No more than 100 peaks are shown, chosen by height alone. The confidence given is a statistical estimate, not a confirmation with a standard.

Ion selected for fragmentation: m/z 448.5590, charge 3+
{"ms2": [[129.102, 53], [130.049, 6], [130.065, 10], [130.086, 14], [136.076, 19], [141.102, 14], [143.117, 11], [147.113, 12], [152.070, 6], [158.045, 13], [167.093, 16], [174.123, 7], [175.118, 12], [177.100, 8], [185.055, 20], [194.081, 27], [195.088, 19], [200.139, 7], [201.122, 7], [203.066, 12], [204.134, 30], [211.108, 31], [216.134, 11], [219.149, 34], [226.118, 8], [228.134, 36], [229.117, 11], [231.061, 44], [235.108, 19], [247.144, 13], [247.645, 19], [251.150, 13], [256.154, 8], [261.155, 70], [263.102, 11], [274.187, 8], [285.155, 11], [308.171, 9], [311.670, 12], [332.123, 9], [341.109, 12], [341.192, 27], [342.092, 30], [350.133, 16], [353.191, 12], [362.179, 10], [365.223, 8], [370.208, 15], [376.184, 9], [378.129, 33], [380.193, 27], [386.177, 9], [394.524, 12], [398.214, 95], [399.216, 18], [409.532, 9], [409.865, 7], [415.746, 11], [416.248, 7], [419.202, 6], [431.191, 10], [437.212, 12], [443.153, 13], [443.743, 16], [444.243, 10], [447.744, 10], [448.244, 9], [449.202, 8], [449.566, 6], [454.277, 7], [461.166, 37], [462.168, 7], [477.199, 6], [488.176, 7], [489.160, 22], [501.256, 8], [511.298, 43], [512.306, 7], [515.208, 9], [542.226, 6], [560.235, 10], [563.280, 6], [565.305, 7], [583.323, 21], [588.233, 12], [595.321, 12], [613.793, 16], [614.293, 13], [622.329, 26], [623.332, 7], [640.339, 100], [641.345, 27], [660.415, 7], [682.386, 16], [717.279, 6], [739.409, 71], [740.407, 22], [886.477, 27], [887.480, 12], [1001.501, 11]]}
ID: VQDDFVEIH(cam)GK [0.70]
Labelled peaks:
| m/z | ion |
|---|---|
| 147.113 | y1+ |
| 204.134 | y2+ |
| 398.214 | y3+ |
| 511.298 | y4+ |
| 256.154 | y4++ |
| 640.339 | y5+ |
| 739.409 | y6+ |
| 370.208 | y6++ |
| 886.477 | y7+ |
| 443.743 | y7++ |
| 1001.501 | y8+ |
| 501.256 | y8++ |
| 228.134 | b2+ |
| 129.102 | y1-H2O+ |
| 130.086 | y1-NH3+ |
| 622.329 | y5-H2O+ |
| 311.670 | y5-H2O++ |
| 613.793 | y10-H2O++ |
| 211.108 | b2-NH3+ |
| 588.233 | b5-NH3+ |
| 200.139 | a2+ |
| 376.184 | int FVE |
| 378.129 | int DDF |
| 419.202 | int EIH(cam)-H2O |
| 437.212 | int EIH(cam) |
| 477.199 | int DDFV |
| 399.216 | y3+ isotope |
| 444.243 | y7++ isotope |
| 512.306 | y4+ isotope |
| 614.293 | y10-H2O++ isotope |
| 623.332 | y5-H2O+ isotope |
| 641.345 | y5+ isotope |
| 740.407 | y6+ isotope |
| 887.480 | y7+ isotope |

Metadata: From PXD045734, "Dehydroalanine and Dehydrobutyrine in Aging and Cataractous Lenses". Source species: Homo sapiens. The sample: material: lens fiber cells; extract: urea-insoluble fraction; lens region: outer nucleus. The digesting enzyme was trypsin. Which instrument and fragmentation? Q Exactive and HCD.